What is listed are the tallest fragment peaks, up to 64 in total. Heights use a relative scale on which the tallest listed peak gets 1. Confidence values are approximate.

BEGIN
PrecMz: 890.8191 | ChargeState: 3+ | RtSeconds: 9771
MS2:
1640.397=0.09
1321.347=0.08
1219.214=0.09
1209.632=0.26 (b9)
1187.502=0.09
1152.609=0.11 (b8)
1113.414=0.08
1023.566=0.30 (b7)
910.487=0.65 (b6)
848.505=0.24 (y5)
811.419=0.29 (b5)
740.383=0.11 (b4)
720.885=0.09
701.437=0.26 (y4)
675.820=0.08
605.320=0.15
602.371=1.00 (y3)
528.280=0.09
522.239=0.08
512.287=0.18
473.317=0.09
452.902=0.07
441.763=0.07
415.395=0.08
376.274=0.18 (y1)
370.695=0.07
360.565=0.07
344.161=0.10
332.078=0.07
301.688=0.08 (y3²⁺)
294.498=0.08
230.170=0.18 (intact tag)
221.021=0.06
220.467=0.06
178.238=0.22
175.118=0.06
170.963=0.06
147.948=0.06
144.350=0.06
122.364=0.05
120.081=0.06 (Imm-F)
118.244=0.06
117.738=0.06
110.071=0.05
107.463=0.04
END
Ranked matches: {"[TMT6plex]-FFSEAVIEGLASDGGLFVPEK[TMT6plex]": 0.99}
Theoretical neutral mass: 2669.4358 Da; Explained intensity: 58%; Species: Felis catus; Measured neutral mass: 2669.435 Da

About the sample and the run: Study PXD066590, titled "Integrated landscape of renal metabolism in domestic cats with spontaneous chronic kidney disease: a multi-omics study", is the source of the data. Material from Felis catus was analysed. Conditions of this sample: material: kidney medulla. Peptides were generated by digestion with trypsin. These spectra were measured on Orbitrap Fusion Lumos.